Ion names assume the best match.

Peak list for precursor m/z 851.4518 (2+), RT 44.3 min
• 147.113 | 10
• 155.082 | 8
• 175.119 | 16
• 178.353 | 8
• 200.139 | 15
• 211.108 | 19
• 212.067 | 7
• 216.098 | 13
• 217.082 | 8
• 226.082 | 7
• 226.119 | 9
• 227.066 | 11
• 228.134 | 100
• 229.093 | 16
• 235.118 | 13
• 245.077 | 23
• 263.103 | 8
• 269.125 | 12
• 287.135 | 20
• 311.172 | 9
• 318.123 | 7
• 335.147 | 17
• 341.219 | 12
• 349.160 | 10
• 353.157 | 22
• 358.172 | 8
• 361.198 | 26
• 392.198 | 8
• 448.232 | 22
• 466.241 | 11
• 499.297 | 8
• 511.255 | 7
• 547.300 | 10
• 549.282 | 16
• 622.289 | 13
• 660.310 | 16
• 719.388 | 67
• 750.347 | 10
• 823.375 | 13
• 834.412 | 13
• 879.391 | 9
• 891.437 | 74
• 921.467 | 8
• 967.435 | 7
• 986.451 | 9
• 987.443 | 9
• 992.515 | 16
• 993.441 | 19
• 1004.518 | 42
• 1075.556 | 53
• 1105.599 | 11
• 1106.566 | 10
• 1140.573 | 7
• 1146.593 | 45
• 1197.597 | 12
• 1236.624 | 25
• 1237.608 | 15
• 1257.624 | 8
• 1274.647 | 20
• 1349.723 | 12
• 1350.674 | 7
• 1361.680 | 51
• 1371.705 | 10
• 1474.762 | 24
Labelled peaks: b2 228.13 | y8 891.44 | y6 719.39 | y10 1075.56 | y13 1361.68 | y11 1146.59 | y9 1004.52 | y14 1474.76 | y3 448.23 | y12 1274.65 | b2-NH3 211.11 | y2 335.15 | y4 549.28 | y1 175.12 | a2 200.14 | y7 834.41 | int SQ 216.10 | b3 341.22 | y12-NH3 1257.62 | int SQAA 358.17 | y2-NH3 318.12
Leading candidate: VQISQAALGDGITIC(+57.02)R (99%)
Error: +0.6 ppm | Bond coverage: 13 of 15 | Protein: Probable caffeoyl-CoA O-methyltransferase At4g26220 (At4g26220, Q9C5D7) | Neutral mass: 1700.889 Da
Probably co-isolated: ATNIDDVDKTMDEINEQTENMK, 3+, precursor 852.05. Ions: y1 147.11 | b3 287.14 | y3 392.20 | y5 622.29 | y6 750.35 | y7 879.39

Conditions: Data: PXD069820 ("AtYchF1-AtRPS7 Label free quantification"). Sample origin: Arabidopsis thaliana. Label-free proteomics of Arabidopsis seedlings overexpressing AtYchF1 or AtRPS7 in their respective knockdown mutant backgrounds. Lines expressing interaction-deficient mutant forms are included to assess the functional significance of the YchF1–RPS7 interaction, with Columbia wild type as a control. Sample details: material: whole seedlings; time: 11 days old. Cleavage enzyme: trypsin. Note that the data were acquired on Orbitrap Fusion Lumos with HCD fragmentation.